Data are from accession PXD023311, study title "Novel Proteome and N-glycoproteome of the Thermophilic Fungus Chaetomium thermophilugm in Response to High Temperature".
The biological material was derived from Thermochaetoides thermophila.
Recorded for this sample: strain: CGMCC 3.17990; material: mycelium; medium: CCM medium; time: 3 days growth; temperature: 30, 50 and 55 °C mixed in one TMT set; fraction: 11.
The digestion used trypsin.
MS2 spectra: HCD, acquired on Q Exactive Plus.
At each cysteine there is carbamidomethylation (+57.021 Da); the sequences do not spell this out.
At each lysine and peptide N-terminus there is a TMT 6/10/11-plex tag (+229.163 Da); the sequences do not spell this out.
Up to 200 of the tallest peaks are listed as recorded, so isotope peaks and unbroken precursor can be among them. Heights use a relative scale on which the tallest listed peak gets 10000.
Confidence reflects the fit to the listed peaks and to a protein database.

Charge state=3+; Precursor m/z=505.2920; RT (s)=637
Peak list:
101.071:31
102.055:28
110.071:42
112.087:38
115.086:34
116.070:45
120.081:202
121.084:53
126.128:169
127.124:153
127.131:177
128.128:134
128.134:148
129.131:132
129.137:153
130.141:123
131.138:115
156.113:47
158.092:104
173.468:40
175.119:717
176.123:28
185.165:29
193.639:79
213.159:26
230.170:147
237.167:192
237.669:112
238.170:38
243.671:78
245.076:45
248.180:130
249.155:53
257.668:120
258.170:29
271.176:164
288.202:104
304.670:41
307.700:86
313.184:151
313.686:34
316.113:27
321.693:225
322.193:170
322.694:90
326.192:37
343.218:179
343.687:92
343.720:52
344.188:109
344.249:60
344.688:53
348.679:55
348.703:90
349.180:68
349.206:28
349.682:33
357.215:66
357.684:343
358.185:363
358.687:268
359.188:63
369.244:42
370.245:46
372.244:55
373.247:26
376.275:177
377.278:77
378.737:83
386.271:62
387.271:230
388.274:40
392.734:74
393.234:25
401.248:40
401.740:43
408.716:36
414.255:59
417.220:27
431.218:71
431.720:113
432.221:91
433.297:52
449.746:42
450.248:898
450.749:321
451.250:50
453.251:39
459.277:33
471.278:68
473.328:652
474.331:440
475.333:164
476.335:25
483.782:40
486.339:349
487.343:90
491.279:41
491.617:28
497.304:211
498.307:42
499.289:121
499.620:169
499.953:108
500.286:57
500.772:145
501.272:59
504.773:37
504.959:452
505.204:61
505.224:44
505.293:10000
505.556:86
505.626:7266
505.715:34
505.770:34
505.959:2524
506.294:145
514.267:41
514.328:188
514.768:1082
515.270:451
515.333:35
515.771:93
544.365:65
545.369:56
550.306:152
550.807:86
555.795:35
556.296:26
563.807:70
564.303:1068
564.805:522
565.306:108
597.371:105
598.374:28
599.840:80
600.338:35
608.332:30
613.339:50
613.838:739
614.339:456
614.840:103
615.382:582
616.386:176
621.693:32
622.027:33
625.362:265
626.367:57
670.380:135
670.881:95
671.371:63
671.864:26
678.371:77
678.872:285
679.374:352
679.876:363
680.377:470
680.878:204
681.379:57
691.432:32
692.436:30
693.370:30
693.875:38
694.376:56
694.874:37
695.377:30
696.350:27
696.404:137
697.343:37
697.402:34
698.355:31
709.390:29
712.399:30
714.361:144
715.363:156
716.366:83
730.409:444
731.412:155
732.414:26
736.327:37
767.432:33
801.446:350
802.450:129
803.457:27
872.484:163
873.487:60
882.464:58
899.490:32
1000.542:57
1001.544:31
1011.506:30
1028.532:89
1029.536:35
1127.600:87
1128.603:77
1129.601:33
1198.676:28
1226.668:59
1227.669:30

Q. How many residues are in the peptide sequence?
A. The peptide is 11 residues long.

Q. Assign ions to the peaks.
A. y1+ (175.119) | y2+ (288.202) | y3+ (387.271) | y4+ (486.339) | y4++ (243.671) | y5+ (615.382) | y6+ (730.409) | y7+ (801.446) | y8+ (872.484) | y9+ (1000.542) | y9++ (500.772) | b1+ (386.271) | b1++ (193.639) | b2+ (514.328) | b2++ (257.668) | b4++ (357.215) | b5++ (392.734) | b6+ (899.490) | b6++ (450.248) | b7+ (1028.532) | b7++ (514.768) | b8+ (1127.600) | b8++ (564.303) | b9+ (1226.668) | b9++ (613.838) | b10++ (670.380) | y1-NH3+ (158.092) | y2-NH3+ (271.176) | y3-NH3+ (370.245) | y5-H2O+ (597.371) | y6-H2O+ (712.399) | b2-NH3+ (497.304) | b2-NH3++ (249.155) | b3-NH3+ (625.362) | b3-NH3++ (313.184) | b4-NH3+ (696.404) | b4-NH3++ (348.703) | b5-NH3+ (767.432) | b6-NH3+ (882.464) | b7-NH3+ (1011.506) | b8-NH3++ (555.795) | a9+ (1198.676) | prec-H2O+++ (499.289) | prec-NH3+++ (499.620) | prec+++ (505.293) | int VI-CO (185.165) | int VI (213.159) | int DE (245.076) | int ADE (316.113) | Imm-Q (101.071) | Imm-E (102.055) | Imm-R-NH3 (112.087) | cleaved tag (230.170) | reporter ion (126.128) | reporter ion (127.124) | reporter ion (127.131) | reporter ion (128.128) | reporter ion (128.134) | reporter ion (129.131) | reporter ion (129.137) | reporter ion (130.141) | reporter ion (131.138) | y1+ iso1 (176.123) | b2++ iso1 (258.170) | b3-NH3++ iso1 (313.686) | b4-NH3++ iso1 (349.206) | y3+ iso1 (388.274) | b5++ iso1 (393.234) | b6++ iso1 (450.749) | b6++ iso2 (451.250) | y4+ iso1 (487.343) | b2-NH3+ iso1 (498.307) | prec-NH3+++ iso1 (499.953) | prec-NH3+++ iso2 (500.286) | y9++ iso1 (501.272) | prec+++ iso1 (505.626) | prec+++ iso2 (505.959) | prec+++ iso3 (506.294) | b7++ iso1 (515.270) | b2+ iso1 (515.333) | b7++ iso2 (515.771) | b8-NH3++ iso1 (556.296) | b8++ iso1 (564.805) | b8++ iso2 (565.306) | y5-H2O+ iso1 (598.374) | b9++ iso1 (614.339) | b9++ iso2 (614.840) | y5+ iso1 (616.386) | b3-NH3+ iso1 (626.367) | b10++ iso1 (670.881) | b4-NH3+ iso1 (697.402) | y6+ iso1 (731.412) | y6+ iso2 (732.414) | y7+ iso1 (802.450) | y7+ iso2 (803.457) | y8+ iso1 (873.487) | y9+ iso1 (1001.544) | b7+ iso1 (1029.536) | b8+ iso1 (1128.603) | b8+ iso2 (1129.601) | b9+ iso1 (1227.669)

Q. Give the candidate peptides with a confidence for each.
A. RQQAADEVVIR
Probability correct: 99%

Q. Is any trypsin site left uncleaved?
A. 1 found, after R1.

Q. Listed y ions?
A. y1, y2, y3, y4, y5, y6, y7, y8 and y9.

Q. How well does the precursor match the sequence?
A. Compared with the calculated m/z (505.2931), the error amounts to -2.2 ppm.